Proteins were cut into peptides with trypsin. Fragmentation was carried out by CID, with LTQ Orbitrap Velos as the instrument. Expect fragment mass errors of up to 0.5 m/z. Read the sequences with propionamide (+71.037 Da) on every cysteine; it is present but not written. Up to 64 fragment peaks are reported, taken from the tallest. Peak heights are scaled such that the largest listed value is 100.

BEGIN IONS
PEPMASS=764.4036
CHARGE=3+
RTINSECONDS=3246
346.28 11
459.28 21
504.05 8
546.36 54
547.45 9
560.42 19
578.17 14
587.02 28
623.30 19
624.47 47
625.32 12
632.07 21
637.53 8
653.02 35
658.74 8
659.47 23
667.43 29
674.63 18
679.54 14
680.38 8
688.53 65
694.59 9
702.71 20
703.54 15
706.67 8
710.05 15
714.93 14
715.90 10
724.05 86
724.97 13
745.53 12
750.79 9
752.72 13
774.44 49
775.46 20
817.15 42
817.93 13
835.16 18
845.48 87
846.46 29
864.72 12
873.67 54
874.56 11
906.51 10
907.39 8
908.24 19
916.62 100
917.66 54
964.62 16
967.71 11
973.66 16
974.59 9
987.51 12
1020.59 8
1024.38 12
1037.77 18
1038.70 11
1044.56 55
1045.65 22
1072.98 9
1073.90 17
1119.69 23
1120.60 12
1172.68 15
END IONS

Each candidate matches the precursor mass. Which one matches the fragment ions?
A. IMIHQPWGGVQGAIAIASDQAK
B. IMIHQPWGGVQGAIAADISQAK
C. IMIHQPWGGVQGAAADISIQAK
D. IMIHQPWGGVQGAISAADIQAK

C, IMIHQPWGGVQGAAADISIQAK. The b and y ion matches total 20 for A, 22 for B, 28 for C and 22 for D.

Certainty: high
Peaks accounted for:
y9 916.62
y8 845.48
b14(2+) 724.05
b13(2+) 688.53
y11 1044.56
y5 546.36
y9 isotope 917.66
b17(2+) 873.67
y7 774.44
b11(2+) 624.47
b16(2+) 817.15
b12(2+) 653.02
y8 isotope 846.46
y12(2+) 587.02
b10 1119.69
y6 659.47
y11 isotope 1045.65
y4 459.28
y7 isotope 775.46
b5 623.30
b10(2+) 560.42
b20(2+) 1037.77
y17(2+) 835.16
b19-18(2+) 964.62
b19(2+) 973.66
y12 1172.68
b13-18(2+) 679.54
b14-18(2+) 714.93
y10 987.51
b10 isotope 1120.60
y20(2+) 1024.38
y3 346.28
y19(2+) 967.71
b7 906.51
y5 isotope 547.45
b21(2+) 1072.98
b9 1020.59
b7 isotope 907.39